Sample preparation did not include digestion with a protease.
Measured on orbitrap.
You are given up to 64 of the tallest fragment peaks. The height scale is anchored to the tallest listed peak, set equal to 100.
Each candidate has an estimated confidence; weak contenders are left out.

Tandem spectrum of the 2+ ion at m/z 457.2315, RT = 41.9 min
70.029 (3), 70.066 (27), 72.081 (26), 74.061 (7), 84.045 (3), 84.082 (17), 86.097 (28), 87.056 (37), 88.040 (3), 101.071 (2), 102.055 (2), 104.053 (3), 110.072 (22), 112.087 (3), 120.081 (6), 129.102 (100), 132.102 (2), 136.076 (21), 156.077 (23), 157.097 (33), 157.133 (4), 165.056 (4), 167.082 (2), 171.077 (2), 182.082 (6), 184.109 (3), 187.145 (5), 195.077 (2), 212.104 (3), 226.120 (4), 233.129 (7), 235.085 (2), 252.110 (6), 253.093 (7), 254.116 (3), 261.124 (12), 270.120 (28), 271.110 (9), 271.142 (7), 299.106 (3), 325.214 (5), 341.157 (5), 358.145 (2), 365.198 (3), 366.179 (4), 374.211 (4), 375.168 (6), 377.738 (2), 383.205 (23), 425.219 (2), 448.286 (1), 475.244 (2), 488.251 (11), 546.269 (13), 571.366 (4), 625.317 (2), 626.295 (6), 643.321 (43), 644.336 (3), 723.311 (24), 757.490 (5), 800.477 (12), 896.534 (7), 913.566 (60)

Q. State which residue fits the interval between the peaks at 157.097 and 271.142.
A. Subtraction gives 114.045, which matches the residue mass of asparagine (N) (114.043).

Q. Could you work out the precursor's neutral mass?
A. Using (m/z − 1.00728) × 2, the mass is 912.448 Da.

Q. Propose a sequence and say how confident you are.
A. GVNPYINH
Conf.: very strong, 99%
Alternative assignments: n/a

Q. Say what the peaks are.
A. 70.07 P immonium; 72.08 V immonium; 86.10 L/I immonium; 87.06 N immonium; 110.07 H immonium; 129.10 a2+; 136.08 Y immonium; 156.08 y1+; 157.10 b2+; 184.11 internal NP-CO; 212.10 internal NP; 233.13 internal PY-CO; 252.11 y2-H2O+; 253.09 y2-NH3+; 254.12 b3-NH3+; 261.12 internal PY; 270.12 y2+; 271.14 b3+; 366.18 y3-NH3+; 374.21 internal PYI; 375.17 internal NPY; 383.21 y3+; 488.25 internal NPYI; 546.27 y4+; 626.30 y5-NH3+; 643.32 y5+; 644.34 b6+